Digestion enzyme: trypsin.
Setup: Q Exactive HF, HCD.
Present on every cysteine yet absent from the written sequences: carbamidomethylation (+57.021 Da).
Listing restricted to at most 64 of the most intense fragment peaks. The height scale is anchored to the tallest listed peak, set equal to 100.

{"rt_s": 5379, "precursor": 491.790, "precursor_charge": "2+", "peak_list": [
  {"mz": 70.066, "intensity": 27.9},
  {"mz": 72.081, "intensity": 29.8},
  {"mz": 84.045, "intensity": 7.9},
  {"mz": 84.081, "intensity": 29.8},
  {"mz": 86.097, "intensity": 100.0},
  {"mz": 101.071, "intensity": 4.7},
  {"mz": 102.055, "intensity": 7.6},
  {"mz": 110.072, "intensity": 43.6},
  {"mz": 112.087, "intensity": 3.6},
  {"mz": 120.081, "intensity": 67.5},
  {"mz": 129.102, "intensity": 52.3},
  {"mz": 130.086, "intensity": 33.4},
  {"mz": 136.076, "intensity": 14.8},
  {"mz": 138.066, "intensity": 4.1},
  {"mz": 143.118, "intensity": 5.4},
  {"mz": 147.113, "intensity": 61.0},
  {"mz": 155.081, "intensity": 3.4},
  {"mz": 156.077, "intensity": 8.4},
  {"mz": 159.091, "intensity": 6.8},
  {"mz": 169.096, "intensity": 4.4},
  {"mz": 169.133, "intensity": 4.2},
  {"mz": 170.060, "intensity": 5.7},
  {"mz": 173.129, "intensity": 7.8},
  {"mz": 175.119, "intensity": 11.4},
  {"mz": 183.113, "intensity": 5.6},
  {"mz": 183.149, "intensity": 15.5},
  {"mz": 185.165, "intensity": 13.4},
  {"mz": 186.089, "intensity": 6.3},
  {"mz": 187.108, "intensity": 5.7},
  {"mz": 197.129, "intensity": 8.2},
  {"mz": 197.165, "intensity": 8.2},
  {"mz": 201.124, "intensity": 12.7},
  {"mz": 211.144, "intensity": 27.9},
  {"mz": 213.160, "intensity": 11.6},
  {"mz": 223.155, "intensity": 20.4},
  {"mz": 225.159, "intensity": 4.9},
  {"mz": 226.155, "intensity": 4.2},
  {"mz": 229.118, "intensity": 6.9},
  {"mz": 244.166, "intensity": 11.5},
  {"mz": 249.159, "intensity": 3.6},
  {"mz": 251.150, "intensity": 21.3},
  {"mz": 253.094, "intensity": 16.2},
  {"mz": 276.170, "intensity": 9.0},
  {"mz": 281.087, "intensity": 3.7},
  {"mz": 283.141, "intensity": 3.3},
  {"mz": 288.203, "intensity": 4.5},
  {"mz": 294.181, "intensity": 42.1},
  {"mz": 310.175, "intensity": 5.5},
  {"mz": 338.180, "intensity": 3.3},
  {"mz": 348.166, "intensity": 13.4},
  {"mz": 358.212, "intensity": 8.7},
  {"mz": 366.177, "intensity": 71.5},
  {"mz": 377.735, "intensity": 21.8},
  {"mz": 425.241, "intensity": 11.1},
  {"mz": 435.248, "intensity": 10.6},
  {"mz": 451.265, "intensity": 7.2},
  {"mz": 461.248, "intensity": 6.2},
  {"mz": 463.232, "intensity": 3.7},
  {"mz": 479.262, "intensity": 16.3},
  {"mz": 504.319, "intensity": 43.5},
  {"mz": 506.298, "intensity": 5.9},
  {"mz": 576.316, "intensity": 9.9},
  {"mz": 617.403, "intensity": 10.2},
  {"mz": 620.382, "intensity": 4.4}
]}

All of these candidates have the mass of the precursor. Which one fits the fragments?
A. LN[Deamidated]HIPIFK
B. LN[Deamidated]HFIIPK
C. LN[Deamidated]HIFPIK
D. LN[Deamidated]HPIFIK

It is A, LN[Deamidated]HIPIFK. The b and y ion matches total 10 for A, 7 for B, 8 for C and 8 for D.

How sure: near certain, 99%
Peak labels: 70.066 = immonium P, 84.081 = immonium K-NH3, 86.097 = immonium L/I, 110.072 = immonium H, 120.081 = immonium F, 129.102 = y1-H2O, 130.086 = y1-NH3, 147.113 = y1, 183.149 = internal IP-CO, 201.124 = a2, 211.144 = internal IP, 223.155 = internal HI-CO, 229.118 = b2, 251.150 = internal HI, 253.094 = internal N[Deamidated]H, 276.170 = y2-H2O, 294.181 = y2, 338.180 = a3, 348.166 = b3-H2O, 358.212 = internal PIF, 366.177 = b3, 377.735 = y6++, 435.248 = y7++, 451.265 = a4, 461.248 = b4-H2O, 463.232 = internal N[Deamidated]HIP, 479.262 = b4, 504.319 = y4, 576.316 = b5, 617.403 = y5